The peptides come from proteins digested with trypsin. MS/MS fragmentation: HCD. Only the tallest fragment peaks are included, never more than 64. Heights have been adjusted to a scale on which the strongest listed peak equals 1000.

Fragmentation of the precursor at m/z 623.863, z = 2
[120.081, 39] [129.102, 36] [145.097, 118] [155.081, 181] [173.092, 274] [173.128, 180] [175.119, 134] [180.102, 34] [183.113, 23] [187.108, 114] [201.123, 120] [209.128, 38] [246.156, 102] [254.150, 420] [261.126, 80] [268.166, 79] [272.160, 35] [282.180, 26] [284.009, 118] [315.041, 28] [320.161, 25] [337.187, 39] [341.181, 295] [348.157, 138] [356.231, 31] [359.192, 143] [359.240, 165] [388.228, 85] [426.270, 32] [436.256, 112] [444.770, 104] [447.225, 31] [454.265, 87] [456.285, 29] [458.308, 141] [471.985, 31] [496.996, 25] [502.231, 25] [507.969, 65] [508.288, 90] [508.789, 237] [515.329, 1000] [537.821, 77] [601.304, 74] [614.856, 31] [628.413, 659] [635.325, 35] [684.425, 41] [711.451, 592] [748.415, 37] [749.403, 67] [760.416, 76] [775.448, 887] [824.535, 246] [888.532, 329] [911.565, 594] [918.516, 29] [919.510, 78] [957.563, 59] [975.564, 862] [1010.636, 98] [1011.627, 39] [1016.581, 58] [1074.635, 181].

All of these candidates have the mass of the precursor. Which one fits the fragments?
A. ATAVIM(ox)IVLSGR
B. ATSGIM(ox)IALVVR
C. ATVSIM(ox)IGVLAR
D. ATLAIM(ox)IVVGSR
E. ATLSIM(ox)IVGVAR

Pick C, ATVSIM(ox)IGVLAR. The counts of b and y ions that match are 5 for A, 4 for B, 16 for C, 4 for D and 5 for E.

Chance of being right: 0.99
Fragment matches: a2 (145.097), b2-H2O (155.081), b2 (173.092), int TV-CO (173.128), y1 (175.119), int TV-H2O (183.113), int VS (187.108), int TV (201.123), y2 (246.156), b3-H2O (254.150), int IM(ox) (261.126), b3 (272.160), b4-H2O (341.181), int SIM(ox) (348.157), y7-CH4SO++ (356.231), b4 (359.192), y3 (359.240), y7++ (388.228), y8-NH3++ (436.256), y8++ (444.770), int VSIM(ox) (447.225), b5-H2O (454.265), y4 (458.308), y5 (515.329), y10++ (537.821), b6-H2O (601.304), p-H2O++ (614.856), y6 (628.413), y7-CH4SO (711.451), y7 (775.448), y8-CH4SO (824.535), y8 (888.532), y9-CH4SO (911.565), y9 (975.564), y10-CH4SO (1010.636), y10 (1074.635)